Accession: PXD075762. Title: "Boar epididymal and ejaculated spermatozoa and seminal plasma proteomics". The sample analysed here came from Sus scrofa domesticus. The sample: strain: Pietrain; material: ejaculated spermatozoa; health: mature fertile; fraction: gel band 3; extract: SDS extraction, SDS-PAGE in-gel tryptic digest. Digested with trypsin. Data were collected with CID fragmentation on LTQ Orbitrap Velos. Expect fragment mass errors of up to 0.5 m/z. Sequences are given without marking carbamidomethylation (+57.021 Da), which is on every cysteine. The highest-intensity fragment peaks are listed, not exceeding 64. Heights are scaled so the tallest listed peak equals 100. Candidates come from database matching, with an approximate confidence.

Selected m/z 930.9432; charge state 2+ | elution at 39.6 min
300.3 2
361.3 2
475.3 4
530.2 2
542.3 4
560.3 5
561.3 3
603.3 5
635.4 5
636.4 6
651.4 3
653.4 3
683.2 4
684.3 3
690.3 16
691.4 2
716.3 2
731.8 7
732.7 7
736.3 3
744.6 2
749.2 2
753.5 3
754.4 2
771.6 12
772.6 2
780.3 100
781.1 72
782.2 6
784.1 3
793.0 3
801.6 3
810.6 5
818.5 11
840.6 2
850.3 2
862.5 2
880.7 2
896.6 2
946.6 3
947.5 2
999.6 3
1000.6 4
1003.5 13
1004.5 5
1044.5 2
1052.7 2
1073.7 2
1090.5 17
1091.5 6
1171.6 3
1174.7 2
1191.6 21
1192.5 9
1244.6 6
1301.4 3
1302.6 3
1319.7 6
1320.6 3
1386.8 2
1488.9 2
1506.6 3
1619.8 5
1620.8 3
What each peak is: 361.3 (y2 +WR), 475.3 (y3 +N), 603.3 (y4 +Q), 690.3 (y5 +S), 818.5 (y6 +Q), 946.6 (y7 +Q), 1003.5 (y8 +G), 1090.5 (y9 +S), 1191.6 (y10 +T), 1319.7 (y11 +Q), 1619.8 (y13 +NW), 810.6 (y13^2), 542.3 (b4), 771.6 (b6 +QT), 1171.6 (b10), 1302.6 (y11-NH3), 653.4 (b5-NH3), 691.4 (y5+i), 772.6 (b6+i), 947.5 (y7+i), 1004.5 (y8+i), 1091.5 (y9+i), 1192.5 (y10+i), 1320.6 (y11+i), 1620.8 (y13+i)
Proposed sequence: IQNWQTSGQQSQNWR [very high, 99%]
Molecular formula: C79H117N27O26
Calculated monoisotopic mass: 1859.8663 Da
Precursor mass error: +3.0 ppm
Intensity explained: 36%
Bond coverage: 11 of 14
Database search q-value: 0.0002
Neutral mass: 1859.872 Da
Order not fixed by the main ion series: I1-Q2, N3-W4, W14-R15